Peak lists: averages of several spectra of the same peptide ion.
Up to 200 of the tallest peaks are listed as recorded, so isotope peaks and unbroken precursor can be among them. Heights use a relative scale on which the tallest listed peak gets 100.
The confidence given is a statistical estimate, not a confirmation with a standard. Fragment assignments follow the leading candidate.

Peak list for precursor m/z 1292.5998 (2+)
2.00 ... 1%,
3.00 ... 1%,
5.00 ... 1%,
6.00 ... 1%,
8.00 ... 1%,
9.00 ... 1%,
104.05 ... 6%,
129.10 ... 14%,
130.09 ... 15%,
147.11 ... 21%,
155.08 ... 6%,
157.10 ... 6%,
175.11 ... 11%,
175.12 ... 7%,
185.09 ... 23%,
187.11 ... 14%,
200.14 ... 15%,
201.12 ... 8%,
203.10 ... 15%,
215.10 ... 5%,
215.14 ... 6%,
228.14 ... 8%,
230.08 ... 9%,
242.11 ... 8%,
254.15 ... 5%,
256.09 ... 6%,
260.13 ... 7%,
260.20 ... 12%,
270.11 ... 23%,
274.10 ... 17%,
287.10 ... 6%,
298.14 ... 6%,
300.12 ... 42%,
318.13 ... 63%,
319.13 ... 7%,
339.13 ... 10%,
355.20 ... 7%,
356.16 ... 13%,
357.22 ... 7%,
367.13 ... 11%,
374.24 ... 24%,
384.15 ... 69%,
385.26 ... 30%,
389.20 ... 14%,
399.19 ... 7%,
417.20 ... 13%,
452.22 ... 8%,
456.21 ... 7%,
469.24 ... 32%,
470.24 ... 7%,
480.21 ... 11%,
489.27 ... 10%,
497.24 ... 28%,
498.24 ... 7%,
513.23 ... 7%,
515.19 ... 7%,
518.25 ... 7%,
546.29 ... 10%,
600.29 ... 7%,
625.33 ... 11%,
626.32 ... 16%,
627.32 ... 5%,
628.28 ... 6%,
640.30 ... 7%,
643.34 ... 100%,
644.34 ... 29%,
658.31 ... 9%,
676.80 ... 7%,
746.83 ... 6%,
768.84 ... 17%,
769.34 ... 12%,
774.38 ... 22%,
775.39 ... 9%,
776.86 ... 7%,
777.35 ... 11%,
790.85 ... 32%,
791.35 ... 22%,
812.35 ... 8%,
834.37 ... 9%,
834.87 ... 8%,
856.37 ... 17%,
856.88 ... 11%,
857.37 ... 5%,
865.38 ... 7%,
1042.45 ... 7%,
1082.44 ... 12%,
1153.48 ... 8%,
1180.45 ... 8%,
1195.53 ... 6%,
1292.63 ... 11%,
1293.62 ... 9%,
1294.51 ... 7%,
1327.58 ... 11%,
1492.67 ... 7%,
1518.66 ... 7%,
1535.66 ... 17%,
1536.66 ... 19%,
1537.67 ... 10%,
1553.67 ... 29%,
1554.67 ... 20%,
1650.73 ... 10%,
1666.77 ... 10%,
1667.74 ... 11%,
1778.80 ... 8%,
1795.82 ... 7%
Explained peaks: y1+ +K = 147.11 | y2+ +I = 260.20 | y3+ +N = 374.24 | y4+ +D = 489.27 | y5+ +G = 546.29 | y6+ +P = 643.34 | y7+ +M = 774.38 | y12+ = 1327.58 | y14+ +PE = 1553.67 | y14++ = 777.35 | y15+ +L = 1666.77 | y16+ +E = 1795.82 | b2+ +TT = 203.10 | b3+ +D = 318.13 | b4+ +V = 417.20 | b5+ +T = 518.25 | y1-H2O+ = 129.10 | y1-NH3+ = 130.09 | y3-NH3+ = 357.22 | y6-H2O+ = 625.33 | y6-NH3+ = 626.32 | y10-H2O+ = 1153.48 | y14-H2O+ = 1535.66 | y14-NH3+ = 1536.66 | y14-NH3++ = 768.84 | b2-H2O+ = 185.09 | b3-H2O+ = 300.12 | b4-H2O+ = 399.19 | b7-H2O+ = 658.31 | a2+ = 175.11 | a4+ = 389.20 | int. PG = 155.08 | int. GV = 157.10 | int. DV-CO = 187.11 | int. NI-CO = 200.14 | int. VT = 201.12 | int. DV = 215.10 | int. TI = 215.14 | int. NI = 228.14 | int. DN = 230.08 | int. TGT-H2O = 242.11 | int. TGT = 260.13 | int. PGD = 270.11 | int. GDN = 287.10 | int. PGDN = 384.15 | int. PGDNI = 497.24 | immonium M = 104.05 | b3+ iso1 = 319.13 | int. PGDNI iso1 = 498.24 | y6-NH3+ iso1 = 627.32 | y6+ iso1 = 644.34 | y14-NH3++ iso1 = 769.34 | y7+ iso1 = 775.39 | y14-NH3+ iso1 = 1537.67 | y14+ iso1 = 1554.67
Possible peptides:
1) TTDVTGTIELPEGVEMVMPGDNIK, carrying a potassium ion in place of a proton (+37.956 Da) at an undetermined site (confident)

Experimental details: The sample derives from Escherichia coli. Fragmented by HCD.